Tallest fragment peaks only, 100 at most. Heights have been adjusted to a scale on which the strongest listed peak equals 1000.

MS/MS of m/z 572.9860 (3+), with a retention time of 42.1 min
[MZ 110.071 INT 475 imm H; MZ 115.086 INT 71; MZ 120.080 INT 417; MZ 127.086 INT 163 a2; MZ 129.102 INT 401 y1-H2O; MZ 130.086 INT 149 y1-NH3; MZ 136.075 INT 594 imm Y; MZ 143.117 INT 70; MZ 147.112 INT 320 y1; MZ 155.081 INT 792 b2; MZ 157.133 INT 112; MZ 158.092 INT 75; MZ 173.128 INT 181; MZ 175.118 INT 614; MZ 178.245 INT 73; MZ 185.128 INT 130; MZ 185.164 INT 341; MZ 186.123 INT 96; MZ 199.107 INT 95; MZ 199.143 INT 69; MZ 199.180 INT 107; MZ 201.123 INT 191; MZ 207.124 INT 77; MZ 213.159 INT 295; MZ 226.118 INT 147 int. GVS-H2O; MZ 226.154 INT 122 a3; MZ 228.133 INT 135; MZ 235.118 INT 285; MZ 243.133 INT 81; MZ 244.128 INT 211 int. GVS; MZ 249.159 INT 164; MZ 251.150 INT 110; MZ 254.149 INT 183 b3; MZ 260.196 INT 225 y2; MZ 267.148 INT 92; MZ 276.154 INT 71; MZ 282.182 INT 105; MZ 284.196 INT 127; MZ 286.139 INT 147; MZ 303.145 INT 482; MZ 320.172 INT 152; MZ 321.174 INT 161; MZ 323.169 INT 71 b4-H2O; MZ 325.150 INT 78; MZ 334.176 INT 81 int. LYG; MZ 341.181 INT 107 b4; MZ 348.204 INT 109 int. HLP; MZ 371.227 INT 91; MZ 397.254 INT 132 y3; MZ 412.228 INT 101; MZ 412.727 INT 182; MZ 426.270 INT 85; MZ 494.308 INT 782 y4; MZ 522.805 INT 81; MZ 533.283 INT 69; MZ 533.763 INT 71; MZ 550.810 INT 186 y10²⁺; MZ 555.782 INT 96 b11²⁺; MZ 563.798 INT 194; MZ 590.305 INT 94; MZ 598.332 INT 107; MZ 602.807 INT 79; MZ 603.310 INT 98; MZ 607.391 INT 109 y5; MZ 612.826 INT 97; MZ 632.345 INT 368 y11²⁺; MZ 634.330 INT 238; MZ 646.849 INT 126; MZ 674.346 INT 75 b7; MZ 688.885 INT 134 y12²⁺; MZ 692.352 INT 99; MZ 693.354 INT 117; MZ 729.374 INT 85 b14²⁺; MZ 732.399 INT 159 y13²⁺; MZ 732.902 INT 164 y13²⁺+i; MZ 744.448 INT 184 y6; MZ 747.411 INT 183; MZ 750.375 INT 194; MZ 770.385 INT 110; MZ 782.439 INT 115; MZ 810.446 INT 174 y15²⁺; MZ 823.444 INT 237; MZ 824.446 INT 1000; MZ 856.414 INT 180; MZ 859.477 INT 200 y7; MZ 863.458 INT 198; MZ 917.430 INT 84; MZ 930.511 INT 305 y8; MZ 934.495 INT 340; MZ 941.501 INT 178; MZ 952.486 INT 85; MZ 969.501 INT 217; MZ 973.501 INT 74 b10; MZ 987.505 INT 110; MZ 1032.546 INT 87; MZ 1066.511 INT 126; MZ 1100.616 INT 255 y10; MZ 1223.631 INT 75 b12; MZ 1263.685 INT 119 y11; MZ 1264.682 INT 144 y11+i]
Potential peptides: {"PGVSLYGLADHLPHLK": 0.99}
Calculated monoisotopic mass: 1715.9359 Da; Precursor mass error: +0.2 ppm; Explained intensity: 43%; Bond coverage: 15 of 15; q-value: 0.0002; Protein match: tRNA uridine 5-carboxymethylaminomethyl modification enzyme MnmG (mnmG, A0A0S3UK73); Location: 514-529; Taxon: Prevotella intermedia; Observed mass: 1715.936 Da; Order not shown by the fragments: none

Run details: Source species: Prevotella intermedia ATCC 25611 = DSM 20706. Experimental condition: strain: ATCC 25611; medium: brain-heart infusion and tryptic soy broth with hemin, vitamin K and cysteine; time: 24 h growth. The protease here was trypsin. Mass spectrometer used: Orbitrap Fusion Lumos.